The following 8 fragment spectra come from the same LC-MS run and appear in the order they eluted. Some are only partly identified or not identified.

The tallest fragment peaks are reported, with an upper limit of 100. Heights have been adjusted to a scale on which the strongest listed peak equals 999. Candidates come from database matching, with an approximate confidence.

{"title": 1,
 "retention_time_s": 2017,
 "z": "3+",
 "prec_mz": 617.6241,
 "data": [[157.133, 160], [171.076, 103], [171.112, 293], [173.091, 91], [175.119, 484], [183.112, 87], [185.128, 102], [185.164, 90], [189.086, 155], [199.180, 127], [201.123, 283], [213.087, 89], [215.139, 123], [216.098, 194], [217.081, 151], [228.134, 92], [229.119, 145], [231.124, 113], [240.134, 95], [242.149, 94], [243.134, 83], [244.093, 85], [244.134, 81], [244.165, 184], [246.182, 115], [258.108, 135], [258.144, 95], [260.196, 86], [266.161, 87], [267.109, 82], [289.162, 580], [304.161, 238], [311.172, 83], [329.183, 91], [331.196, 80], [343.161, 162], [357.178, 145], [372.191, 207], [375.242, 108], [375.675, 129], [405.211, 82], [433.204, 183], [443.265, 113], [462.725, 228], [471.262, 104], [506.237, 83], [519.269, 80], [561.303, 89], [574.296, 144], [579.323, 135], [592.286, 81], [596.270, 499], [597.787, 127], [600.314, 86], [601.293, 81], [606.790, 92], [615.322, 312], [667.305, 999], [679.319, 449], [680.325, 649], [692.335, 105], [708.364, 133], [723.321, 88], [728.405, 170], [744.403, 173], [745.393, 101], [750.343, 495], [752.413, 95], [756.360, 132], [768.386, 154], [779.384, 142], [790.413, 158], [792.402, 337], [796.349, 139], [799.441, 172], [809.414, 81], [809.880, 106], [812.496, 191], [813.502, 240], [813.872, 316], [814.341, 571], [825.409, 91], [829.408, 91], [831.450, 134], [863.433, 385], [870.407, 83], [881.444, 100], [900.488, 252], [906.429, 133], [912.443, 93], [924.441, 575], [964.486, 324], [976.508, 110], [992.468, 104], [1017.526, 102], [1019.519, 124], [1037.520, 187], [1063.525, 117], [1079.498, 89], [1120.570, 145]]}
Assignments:
  667.31 y5
  924.44 b8
  814.34 y6
  596.27 y4
  750.34 y6-CH4SO
  175.12 y1
  304.16 y2
  462.73 b8++
  1037.52 b9
  433.20 y3
  1120.57 b10-CH4SO
  579.32 b5
  906.43 b8-H2O
  708.36 b6
  1019.52 b9-H2O
  1079.50 y9-CH4SO
  266.16 b2
  405.21 b7++
  809.41 b7
  519.27 b9++
Shortlist:
1) KHEAIETDIM[+15.9949]AYEER [secure]
PTMs: oxidation on M10; Order not fixed by the main ion series: K1-H2, E3-I5

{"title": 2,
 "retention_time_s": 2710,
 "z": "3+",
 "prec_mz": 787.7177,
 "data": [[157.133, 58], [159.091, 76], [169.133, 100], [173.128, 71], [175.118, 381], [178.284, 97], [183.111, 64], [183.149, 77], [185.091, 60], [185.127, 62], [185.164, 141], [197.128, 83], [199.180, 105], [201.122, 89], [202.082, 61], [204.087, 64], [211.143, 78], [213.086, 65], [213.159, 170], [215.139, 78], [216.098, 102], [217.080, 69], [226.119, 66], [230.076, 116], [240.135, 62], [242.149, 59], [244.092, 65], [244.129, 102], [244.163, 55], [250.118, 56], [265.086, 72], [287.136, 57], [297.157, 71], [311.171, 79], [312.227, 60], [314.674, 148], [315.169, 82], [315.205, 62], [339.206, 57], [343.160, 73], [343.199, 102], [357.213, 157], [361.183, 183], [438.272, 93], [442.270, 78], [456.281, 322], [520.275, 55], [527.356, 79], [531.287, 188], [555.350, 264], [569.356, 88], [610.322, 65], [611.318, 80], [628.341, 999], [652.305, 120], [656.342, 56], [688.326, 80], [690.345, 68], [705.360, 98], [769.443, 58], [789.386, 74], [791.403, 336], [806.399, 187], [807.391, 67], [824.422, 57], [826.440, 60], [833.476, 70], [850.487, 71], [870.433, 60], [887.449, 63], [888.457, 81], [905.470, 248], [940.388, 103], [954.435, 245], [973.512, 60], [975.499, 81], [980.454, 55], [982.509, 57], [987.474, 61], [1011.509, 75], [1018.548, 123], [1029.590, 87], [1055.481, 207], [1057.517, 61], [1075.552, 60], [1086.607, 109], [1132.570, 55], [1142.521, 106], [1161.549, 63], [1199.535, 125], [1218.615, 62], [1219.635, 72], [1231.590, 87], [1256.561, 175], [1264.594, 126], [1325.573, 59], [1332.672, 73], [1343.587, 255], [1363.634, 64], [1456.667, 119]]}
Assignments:
  175.12 y1
  1343.59 y13
  905.47 b8
  954.44 y8
  1055.48 y9
  806.40 b7
  1256.56 y12
  357.21 b3
  1199.54 y11
  1018.55 b9
  1456.67 y14
  1142.52 y10
  244.13 b2
  705.36 b6
  315.17 int(NTV)
  888.46 b8-NH3
  688.33 b6-NH3
  789.39 b7-NH3
  1219.64 b12
  297.16 int(NTV-H2O)
  807.39 y7
  226.12 b2-H2O
  610.32 b12++
  887.45 b8-H2O
  202.08 int(SGG)
  1325.57 y13-H2O
  339.21 b3-H2O
  287.14 int(ANT)
  520.28 b4
Shortlist:
1) KDLYANTVLSGGSTM[+15.9949]YPGISDR [secure]
PTMs: oxidation on M15; Order not fixed by the main ion series: K1-D2, A5-N6, Y16-D21

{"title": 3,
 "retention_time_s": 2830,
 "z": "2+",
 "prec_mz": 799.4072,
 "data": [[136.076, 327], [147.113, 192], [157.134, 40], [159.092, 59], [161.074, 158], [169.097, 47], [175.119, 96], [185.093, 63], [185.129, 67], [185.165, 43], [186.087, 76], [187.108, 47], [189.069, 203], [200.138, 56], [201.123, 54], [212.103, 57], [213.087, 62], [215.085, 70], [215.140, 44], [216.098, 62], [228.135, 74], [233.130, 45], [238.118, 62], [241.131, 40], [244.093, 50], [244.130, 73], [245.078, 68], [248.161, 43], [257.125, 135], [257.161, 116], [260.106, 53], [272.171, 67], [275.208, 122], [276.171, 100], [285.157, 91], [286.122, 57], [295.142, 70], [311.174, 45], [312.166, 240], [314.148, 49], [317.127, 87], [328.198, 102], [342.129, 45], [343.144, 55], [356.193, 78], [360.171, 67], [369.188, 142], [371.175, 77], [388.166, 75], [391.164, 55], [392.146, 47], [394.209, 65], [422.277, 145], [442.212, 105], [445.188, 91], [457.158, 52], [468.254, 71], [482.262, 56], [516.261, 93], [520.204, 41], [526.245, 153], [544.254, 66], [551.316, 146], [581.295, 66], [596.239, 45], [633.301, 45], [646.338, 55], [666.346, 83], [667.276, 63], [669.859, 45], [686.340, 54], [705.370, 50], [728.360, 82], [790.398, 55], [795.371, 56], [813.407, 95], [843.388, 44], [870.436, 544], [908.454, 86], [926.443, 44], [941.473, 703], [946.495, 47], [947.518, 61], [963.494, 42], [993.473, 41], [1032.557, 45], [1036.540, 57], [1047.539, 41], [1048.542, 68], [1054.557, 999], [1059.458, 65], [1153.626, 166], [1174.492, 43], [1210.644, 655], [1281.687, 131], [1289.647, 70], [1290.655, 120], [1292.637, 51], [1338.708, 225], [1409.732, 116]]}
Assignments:
  1054.56 y9
  941.47 y8
  1210.64 y11
  870.44 y7
  1338.71 y13
  189.07 b2
  147.11 y1
  1153.63 y10
  161.07 a2
  526.25 b7-H2O
  551.32 y4
  422.28 y3
  257.13 int(AGAG)
  1281.69 y12
  275.21 y2
  1409.73 y14
  276.17 int(FK)
  813.41 y6
  516.26 a7
  285.16 int(GAGV)
  445.19 b6
  317.13 b4
  666.35 y5
  186.09 int(GAG)
  388.17 b5
  228.14 int(AGV)
  245.08 int(DE)
  360.17 a5
  185.13 int(LA)
  544.25 b7
  1036.54 y9-H2O
  391.16 int(AGFD)
  790.40 p-H2O++
  260.11 b3
  705.37 y14++
  392.15 int(FDE)
  669.86 y13++
  157.13 int(LA-CO)
Shortlist:
1) GMAGAGVLAGFDEFKK [secure]
PTMs: none; Order not fixed by the main ion series: G1-M2

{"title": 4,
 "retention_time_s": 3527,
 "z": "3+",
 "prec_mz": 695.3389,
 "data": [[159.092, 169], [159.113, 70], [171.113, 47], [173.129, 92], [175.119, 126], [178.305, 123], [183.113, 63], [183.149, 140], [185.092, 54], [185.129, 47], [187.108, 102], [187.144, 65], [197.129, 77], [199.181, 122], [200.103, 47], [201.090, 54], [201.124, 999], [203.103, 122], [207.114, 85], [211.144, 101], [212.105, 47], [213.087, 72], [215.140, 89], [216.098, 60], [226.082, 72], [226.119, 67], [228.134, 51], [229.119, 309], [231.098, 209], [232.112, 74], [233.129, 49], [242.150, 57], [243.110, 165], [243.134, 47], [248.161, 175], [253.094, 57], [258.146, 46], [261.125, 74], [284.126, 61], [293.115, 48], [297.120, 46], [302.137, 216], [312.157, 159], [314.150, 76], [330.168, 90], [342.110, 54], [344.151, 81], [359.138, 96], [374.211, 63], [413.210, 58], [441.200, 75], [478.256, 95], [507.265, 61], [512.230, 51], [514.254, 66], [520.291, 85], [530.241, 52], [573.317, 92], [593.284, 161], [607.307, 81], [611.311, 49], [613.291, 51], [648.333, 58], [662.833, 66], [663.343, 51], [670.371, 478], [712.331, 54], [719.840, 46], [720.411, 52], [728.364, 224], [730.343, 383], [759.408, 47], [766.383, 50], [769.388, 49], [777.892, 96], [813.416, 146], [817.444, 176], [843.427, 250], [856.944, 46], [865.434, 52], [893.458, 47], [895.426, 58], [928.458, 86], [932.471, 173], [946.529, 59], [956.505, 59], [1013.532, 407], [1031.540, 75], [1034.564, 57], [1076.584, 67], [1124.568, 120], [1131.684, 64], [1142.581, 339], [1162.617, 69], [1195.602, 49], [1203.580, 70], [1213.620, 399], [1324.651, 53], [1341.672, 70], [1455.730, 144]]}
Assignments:
  201.12 a2
  1013.53 y9
  1213.62 y11
  730.34 y6
  1142.58 y10
  229.12 b2
  843.43 y7
  728.36 y13++
  302.14 int(TEA)
  231.10 int(TE)
  248.16 y2
  243.11 int(NQ)
  593.28 y5
  312.16 b3-H2O
  813.42 y15++
  1455.73 y13
  203.10 int(TE-CO)
  1124.57 y10-H2O
  777.89 y14++
  478.26 y4
  330.17 b3
  215.14 int(LT)
  928.46 y17++
  607.31 y11++
  197.13 int(LT-H2O)
  314.15 int(NQA)
  441.20 b4-H2O
  213.09 int(TE-H2O)
  1341.67 y12
  662.83 y12-NH3++
  187.14 int(LT-CO)
  507.27 y9++
  284.13 int(TEA-H2O)
  956.51 y8
  413.21 y7-H2O++
  253.09 int(HD)
  201.09 int(EA)
  712.33 y6-H2O
  1324.65 y12-NH3
  530.24 b5
  512.23 b5-H2O
  1195.60 y11-H2O
  769.39 y14-NH3++
  611.31 b6-H2O
  200.10 int(QA)
  171.11 int(AV)
  719.84 y13-NH3++
Shortlist:
1) DLTEAVNQAEGIIHDTETK [probable]
PTMs: none; Order not fixed by the main ion series: D1-L2, T16-E17, T18-K19

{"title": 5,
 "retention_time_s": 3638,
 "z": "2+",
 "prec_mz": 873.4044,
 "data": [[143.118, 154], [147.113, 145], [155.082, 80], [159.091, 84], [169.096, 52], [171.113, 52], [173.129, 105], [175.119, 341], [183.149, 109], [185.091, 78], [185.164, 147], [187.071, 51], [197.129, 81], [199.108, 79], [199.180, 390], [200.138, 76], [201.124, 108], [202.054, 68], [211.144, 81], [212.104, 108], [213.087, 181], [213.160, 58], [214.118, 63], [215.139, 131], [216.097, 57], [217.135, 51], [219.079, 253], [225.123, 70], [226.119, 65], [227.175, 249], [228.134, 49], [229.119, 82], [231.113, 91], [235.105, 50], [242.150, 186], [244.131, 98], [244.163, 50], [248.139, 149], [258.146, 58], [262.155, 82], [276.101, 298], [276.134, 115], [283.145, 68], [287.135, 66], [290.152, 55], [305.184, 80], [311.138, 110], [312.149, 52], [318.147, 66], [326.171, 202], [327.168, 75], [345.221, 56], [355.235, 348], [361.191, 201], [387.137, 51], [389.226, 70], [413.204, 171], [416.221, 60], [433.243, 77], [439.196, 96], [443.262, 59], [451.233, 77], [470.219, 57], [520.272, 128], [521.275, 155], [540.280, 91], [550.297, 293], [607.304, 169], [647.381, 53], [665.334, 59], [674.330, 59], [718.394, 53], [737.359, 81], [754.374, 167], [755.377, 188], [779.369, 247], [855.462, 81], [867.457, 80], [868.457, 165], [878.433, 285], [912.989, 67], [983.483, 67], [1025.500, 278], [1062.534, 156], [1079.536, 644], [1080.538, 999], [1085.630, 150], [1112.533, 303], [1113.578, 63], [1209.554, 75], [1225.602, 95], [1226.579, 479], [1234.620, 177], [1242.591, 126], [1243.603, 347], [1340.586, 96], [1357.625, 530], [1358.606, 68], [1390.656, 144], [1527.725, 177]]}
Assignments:
  1357.63 y11
  1226.58 y10
  175.12 y1
  1112.53 y9
  276.10 b3
  550.30 y4
  878.43 y7
  1025.50 y8
  219.08 b2
  779.37 y6
  1527.73 y13
  212.10 b3-CH4SO
  1340.59 y11-NH3
  155.08 b2-CH4SO
  451.23 y3
  1209.55 y10-NH3
  318.15 int(M[+15.9949]GI)
  287.14 y2-NH3
Shortlist:
1) AM[+15.9949]GIMNSFVNDVFER [secure]
PTMs: oxidation on M2; Order not fixed by the main ion series: A1-M2, N10-D11, F13-E14

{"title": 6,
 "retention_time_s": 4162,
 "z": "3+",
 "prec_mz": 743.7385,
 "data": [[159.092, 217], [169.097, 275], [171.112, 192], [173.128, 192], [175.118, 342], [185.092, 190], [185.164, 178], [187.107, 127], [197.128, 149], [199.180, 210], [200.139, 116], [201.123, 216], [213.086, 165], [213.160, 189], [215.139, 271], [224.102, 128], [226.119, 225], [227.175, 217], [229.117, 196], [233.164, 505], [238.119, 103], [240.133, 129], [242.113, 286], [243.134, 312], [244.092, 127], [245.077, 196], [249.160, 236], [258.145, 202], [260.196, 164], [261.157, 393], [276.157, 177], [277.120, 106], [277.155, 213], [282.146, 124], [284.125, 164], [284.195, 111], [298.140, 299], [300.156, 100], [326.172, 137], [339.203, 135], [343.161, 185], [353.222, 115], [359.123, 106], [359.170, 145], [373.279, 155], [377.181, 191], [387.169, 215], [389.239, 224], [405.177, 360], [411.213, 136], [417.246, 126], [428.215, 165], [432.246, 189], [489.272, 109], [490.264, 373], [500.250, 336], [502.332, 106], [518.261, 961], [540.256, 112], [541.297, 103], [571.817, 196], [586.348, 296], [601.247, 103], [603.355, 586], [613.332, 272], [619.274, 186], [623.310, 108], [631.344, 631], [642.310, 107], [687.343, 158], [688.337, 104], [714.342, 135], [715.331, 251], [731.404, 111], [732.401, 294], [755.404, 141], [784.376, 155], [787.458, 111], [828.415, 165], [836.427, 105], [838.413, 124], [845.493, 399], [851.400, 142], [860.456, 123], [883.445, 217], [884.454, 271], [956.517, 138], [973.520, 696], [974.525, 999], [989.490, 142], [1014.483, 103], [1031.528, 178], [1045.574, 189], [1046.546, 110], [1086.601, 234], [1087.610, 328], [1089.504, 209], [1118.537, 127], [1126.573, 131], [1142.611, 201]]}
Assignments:
  973.52 y9
  243.13 b2
  215.14 a2
  1086.60 y10
  883.45 b8
  428.22 b4
  260.20 y2
  784.38 b7
  373.28 y3
  1126.57 b10-NH3
  787.46 y7
  541.30 b5
Shortlist:
1) LEQGIQDVFILGEDEGLILK [probable]
PTMs: none; Order not fixed by the main ion series: L1-E2, Q3-G4, Q6-D7, F9-I10, G12-E13, D14-L17, L19-K20

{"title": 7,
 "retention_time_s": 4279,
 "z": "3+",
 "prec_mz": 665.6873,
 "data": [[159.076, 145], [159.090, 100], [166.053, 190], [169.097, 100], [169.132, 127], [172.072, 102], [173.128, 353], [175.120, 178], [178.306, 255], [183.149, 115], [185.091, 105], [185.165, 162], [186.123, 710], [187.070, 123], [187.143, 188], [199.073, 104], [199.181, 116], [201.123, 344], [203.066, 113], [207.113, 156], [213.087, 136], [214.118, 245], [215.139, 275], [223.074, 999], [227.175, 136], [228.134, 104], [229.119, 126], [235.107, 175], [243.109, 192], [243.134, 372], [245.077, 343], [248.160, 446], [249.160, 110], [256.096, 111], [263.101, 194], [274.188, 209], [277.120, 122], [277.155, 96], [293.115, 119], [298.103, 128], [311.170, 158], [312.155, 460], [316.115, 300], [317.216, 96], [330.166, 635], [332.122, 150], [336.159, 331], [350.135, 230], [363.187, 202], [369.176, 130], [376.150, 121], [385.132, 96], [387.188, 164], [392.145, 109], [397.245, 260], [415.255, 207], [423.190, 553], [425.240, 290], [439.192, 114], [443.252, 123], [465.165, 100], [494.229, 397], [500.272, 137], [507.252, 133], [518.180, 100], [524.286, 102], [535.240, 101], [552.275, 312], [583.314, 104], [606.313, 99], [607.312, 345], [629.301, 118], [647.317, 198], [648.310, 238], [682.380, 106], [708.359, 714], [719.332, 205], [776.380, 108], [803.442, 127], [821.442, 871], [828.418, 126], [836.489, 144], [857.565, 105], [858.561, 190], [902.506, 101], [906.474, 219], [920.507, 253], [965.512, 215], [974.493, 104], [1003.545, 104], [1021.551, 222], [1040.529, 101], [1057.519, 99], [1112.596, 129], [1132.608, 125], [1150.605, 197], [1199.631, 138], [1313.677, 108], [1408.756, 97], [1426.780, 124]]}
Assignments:
  821.44 y7
  708.36 y6
  186.12 a2
  330.17 int(ETV)
  312.16 int(ETV-H2O)
  248.16 y2
  494.23 y4
  607.31 y5
  552.28 b6-NH3
  920.51 y8
  214.12 b2
  1021.55 y9
  415.26 int(TVLT)
  363.19 y3
  1150.61 y10
  243.11 int(GNA)
  803.44 y7-H2O
  828.42 b8-NH3
  443.25 int(ETVL)
  439.19 b5-NH3
  1313.68 y11
  682.38 b7
  974.49 b9
  1003.55 y9-H2O
  902.51 y8-H2O
  1057.52 b10-H2O
Shortlist:
1) NVGNAILYETVLTIMDTK [secure]
PTMs: none; Order not fixed by the main ion series: N1-V2, G3-L7, T17-K18

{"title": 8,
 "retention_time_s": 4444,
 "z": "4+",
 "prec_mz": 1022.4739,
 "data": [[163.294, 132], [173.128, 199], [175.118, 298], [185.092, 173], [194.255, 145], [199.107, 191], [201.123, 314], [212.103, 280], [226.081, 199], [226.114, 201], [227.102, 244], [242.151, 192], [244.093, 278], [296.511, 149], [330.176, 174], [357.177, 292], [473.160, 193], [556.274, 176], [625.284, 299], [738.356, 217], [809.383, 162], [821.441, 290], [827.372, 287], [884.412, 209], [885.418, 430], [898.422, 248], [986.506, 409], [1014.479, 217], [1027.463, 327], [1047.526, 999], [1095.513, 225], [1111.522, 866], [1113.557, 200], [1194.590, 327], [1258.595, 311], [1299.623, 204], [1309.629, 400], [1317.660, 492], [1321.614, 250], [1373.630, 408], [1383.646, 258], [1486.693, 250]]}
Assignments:
  1111.52 y9
  885.42 y7
  1373.63 y11
  1027.46 b10
  201.12 b2
  1258.60 y10
  625.28 y5
  175.12 y1
  357.18 int(NEI)
  898.42 b9
  738.36 y6
  1014.48 y8
  173.13 a2
  556.27 y9++
  809.38 b8-H2O
Shortlist:
1) SLGQNPTEAELQGM[+15.9949]VNEIDKDGNGTVDFPEFLTMMSR [favoured]
2) SLGQNPTEAELQDMINEVDADGNGTIDFPEFLTM[+15.9949]MAR as its M+1 isotope [outside chance]
Another sequence also explains some of the peaks.

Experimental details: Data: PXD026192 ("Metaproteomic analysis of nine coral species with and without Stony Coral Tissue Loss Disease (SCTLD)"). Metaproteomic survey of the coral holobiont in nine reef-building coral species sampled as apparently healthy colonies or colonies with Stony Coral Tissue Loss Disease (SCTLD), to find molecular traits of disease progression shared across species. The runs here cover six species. Cleavage enzyme: trypsin. The mass spectrometer used for acquisition was Orbitrap Fusion Lumos.